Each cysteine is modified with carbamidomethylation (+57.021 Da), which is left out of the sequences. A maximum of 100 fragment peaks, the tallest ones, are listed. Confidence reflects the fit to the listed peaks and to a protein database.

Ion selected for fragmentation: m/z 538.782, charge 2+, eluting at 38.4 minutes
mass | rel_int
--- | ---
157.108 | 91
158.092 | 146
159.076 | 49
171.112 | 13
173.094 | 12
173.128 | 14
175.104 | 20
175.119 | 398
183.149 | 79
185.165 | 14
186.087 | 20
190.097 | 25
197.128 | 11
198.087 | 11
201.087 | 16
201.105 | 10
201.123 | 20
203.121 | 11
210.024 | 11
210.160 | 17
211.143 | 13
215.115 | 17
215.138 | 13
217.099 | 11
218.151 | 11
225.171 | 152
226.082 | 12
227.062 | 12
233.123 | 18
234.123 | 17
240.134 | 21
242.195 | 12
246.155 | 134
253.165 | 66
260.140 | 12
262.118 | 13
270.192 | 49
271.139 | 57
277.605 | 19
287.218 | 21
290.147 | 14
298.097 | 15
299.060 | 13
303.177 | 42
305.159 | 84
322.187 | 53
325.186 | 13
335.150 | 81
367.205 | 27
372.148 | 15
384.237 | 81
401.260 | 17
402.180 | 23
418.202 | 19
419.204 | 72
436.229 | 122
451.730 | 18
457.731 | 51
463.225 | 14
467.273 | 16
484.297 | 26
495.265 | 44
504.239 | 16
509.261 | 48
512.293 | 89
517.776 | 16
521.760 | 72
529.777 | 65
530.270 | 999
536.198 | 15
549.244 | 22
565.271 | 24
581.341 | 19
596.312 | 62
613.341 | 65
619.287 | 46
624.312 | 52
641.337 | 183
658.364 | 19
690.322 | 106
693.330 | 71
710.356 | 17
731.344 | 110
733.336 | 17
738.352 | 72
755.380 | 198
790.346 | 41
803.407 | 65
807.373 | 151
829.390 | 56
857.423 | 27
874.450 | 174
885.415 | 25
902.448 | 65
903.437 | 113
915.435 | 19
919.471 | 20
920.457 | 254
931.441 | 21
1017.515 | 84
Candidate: RLNQENFR
Conf.: 99%
Theoretical neutral mass: 1075.5523 Da
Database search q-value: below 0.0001
Source protein: Lipoprotein, putative (SPO1154, Q5LUA1)
Taxon: Ruegeria pomeroyi
Order not shown by the fragments: none
Assigned peaks: 175.119 -> y1, 322.187 -> y2, 436.229 -> y3, 565.271 -> y4, 693.330 -> y5, 807.373 -> y6, 920.457 -> y7, 270.192 -> b2, 384.237 -> b3, 512.293 -> b4, 641.337 -> b5, 755.380 -> b6, 902.448 -> b7, 451.730 -> b7 2+, 157.108 -> y1-H2O, 158.092 -> y1-NH3, 305.159 -> y2-NH3, 419.204 -> y3-NH3, 790.346 -> y6-NH3, 903.437 -> y7-NH3, 253.165 -> b2-NH3, 367.205 -> b3-NH3, 495.265 -> b4-NH3, 624.312 -> b5-NH3, 738.352 -> b6-NH3, 885.415 -> b7-NH3, 242.195 -> a2, 484.297 -> a4, 613.341 -> a5, 874.450 -> a7, 529.777 -> p-H2O 2+, 530.270 -> p-NH3 2+, 234.123 -> internal NF-CO, 262.118 -> internal NF, 372.148 -> internal NQE

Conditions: Organisms in this study: Alteromonas macleodii and Ruegeria pomeroyi DSS-3. The sample: strain: DSS-3; material: cells; medium: acetate. Peptides were produced with trypsin as the protease. What were the spectra measured on? Orbitrap Fusion.